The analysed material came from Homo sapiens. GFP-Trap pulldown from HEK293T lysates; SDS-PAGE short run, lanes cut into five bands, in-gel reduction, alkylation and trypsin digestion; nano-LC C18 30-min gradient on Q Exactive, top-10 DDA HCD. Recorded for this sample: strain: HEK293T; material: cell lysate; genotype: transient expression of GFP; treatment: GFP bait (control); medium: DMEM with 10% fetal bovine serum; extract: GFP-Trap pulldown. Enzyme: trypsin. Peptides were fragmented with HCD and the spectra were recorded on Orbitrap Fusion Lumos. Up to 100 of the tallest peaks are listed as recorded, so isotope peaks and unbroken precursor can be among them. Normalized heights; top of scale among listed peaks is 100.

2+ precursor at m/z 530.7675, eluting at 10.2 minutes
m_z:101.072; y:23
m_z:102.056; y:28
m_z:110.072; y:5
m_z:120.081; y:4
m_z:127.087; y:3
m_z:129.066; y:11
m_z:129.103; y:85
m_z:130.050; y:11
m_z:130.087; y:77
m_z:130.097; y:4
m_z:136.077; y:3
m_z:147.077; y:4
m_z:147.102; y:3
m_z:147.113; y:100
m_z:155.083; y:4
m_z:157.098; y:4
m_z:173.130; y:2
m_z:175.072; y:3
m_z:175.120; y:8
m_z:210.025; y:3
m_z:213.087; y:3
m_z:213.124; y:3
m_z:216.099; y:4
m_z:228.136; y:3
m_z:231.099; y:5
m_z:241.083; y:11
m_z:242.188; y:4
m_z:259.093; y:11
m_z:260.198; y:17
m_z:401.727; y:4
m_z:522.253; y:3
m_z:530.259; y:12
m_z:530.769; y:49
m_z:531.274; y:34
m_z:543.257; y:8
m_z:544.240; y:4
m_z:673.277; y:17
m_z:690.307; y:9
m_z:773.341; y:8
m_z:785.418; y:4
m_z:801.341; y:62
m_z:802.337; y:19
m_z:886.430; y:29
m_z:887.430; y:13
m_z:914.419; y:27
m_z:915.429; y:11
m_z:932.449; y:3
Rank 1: (fo)-TEEREQIK
Conf.: 0.85
Alternatives: another sequence or form (prob. 0.15)
PTMs: formylation on the N-terminus; Calculated monoisotopic mass: 1059.5197 Da; Mass error: +0.7 ppm; Bond coverage: 6 of 7; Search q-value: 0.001; Residues whose order the peaks leave open: E3-R4
Ions assigned: 147.113: y1, 260.198: y2, 401.727: y6++, 130.050: b1, 259.093: b2, 544.240: b4, 673.277: b5, 801.341: b6, 914.419: b7, 129.103: y1-H2O, 130.087: y1-NH3, 242.188: y2-H2O, 785.418: y6-NH3, 241.083: b2-H2O, 102.056: a1, 231.099: a2, 773.341: a6, 886.430: a7, 522.253: p-NH3++, 530.769: p++, 543.257: EREQ internal, 101.072: imm. Q, 531.274: p++ isotope, 887.430: a7 isotope, 915.429: b7 isotope